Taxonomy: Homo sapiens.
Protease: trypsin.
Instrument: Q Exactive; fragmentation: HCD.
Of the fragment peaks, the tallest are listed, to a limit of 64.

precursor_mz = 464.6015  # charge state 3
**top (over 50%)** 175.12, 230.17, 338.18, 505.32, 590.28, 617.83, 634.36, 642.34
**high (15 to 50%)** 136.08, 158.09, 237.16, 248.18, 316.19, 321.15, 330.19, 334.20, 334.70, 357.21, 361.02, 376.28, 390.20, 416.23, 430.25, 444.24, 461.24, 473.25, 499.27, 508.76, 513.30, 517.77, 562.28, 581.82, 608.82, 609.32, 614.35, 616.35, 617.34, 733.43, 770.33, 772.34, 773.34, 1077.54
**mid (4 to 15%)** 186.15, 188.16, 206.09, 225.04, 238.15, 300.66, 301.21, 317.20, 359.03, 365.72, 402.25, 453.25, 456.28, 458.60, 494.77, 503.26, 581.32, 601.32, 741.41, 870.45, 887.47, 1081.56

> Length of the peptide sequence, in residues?
8 residues in total.

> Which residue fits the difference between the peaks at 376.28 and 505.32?
A residue mass of 129.04, that of glutamate (E), matches the observed gap of 129.04.

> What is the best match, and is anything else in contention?
(tmt)-SRGEVEEK(tmt) (0.99)

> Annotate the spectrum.
376.28 is y(1)+; 505.32 is y(2)+; 634.36 is y(3)+; 733.43 is y(4)+; 317.20 is b(1)+; 237.16 is b(2)++; 330.19 is b(4)++; 887.47 is b(6)+; 444.24 is b(6)++; 508.76 is b(7)++; 616.35 is y(3)-H2O+; 617.34 is y(3)-NH3+; 456.28 is b(2)-NH3+; 513.30 is b(3)-NH3+; 642.34 is b(4)-NH3+; 741.41 is b(5)-NH3+; 870.45 is b(6)-NH3+; 458.60 is parent-H2O+++; 230.17 is whole tag

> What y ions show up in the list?
y1, y2, y3 and y4.

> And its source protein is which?
Pre-mRNA-splicing factor 38B (PRPF38B, Q5VTL8), residues 394 to 401.